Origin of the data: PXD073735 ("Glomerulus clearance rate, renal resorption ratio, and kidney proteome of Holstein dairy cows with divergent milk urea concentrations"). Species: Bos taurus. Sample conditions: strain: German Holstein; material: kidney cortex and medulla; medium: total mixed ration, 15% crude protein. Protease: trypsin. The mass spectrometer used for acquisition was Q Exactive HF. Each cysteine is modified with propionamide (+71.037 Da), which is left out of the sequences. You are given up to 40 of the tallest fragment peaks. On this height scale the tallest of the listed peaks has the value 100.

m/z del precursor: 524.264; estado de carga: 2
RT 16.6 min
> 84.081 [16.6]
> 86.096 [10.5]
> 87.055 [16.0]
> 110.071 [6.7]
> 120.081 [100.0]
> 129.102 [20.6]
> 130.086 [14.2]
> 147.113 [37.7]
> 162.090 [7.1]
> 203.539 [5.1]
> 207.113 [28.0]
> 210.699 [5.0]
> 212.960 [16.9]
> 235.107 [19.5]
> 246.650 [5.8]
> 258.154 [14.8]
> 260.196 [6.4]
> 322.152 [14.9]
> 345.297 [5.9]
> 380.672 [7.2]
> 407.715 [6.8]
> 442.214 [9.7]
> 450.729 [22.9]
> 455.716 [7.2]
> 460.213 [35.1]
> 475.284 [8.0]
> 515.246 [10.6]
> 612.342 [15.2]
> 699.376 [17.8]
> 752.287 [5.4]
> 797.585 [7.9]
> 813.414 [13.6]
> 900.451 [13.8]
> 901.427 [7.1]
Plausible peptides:
- FSNSHNTLK, probability 99%
Molecular formula: C45H70N14O15
Calculated monoisotopic mass: 1046.5145 Da
Explained intensity: 68%
Bond coverage: 7 of 8
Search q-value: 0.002
Source protein: Creatine kinase B-type (CKB, Q5EA61)
Residues: 3-11
Organism: Bos taurus
Precursor neutral mass: 1046.513 Da
Specificity: one end was not made by the enzyme
Fragment assignments: imm K-NH3 = 84.081, imm L/I = 86.096, imm N = 87.055, imm H = 110.071, imm F = 120.081, y1-H2O = 129.102, y1-NH3 = 130.086, y1 = 147.113, a2 = 207.113, b2 = 235.107, y2 = 260.196, y8++ = 450.729, y4 = 475.284, y5 = 612.342, y6 = 699.376, y7 = 813.414, y8 = 900.451